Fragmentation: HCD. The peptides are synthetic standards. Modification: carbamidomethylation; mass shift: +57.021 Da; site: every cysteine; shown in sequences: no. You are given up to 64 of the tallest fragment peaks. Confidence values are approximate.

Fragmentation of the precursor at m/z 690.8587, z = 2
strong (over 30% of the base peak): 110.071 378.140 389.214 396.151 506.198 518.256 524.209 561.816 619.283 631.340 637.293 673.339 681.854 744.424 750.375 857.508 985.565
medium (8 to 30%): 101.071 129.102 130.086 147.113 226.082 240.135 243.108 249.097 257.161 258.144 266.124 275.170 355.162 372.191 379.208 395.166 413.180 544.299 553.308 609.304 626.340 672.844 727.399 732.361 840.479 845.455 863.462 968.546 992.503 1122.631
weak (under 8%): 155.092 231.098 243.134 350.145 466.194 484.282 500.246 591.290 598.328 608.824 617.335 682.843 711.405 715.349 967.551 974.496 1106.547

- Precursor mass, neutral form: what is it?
  Take the m/z, subtract 1.00728, multiply what remains by 2, and you get 1379.703 Da.

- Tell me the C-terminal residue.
  K = lysine.

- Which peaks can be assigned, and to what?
  Imm-Q 101.071 | Imm-H 110.071 | y1-H2O 129.102 | y1-NH3 130.086 | y1 147.113 | a2 231.098 | int. NQ 243.108 | int. LE 243.134 | y2-H2O 257.161 | y2-NH3 258.144 | int. HQ 266.124 | y2 275.170 | y3-NH3 372.191 | b3-H2O 378.140 | int. HQI 379.208 | y3 389.214 | int. EHQ 395.166 | b3 396.151 | y8-H2O++ 484.282 | y4-H2O 500.246 | b4-H2O 506.198 | y4 518.256 | b4 524.209 | y9-NH3++ 553.308 | y9++ 561.816 | y10-H2O++ 617.335 | b5-H2O 619.283 | y10++ 626.340 | y5 631.340 | b5 637.293 | parent-H2O++ 681.854 | y6-NH3 727.399 | b6-H2O 732.361 | y6 744.424 | b6 750.375 | y7-NH3 840.479 | b7-H2O 845.455 | y7 857.508 | b7 863.462 | y8-H2O 967.551 | y8-NH3 968.546 | b8-H2O 974.496 | y8 985.565 | b8 992.503 | b9 1106.547 | y9 1122.631

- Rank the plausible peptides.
  * EEHQIILENQK, probability 99%

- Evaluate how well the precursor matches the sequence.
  -1.2 ppm, based on a calculated m/z of 690.8595.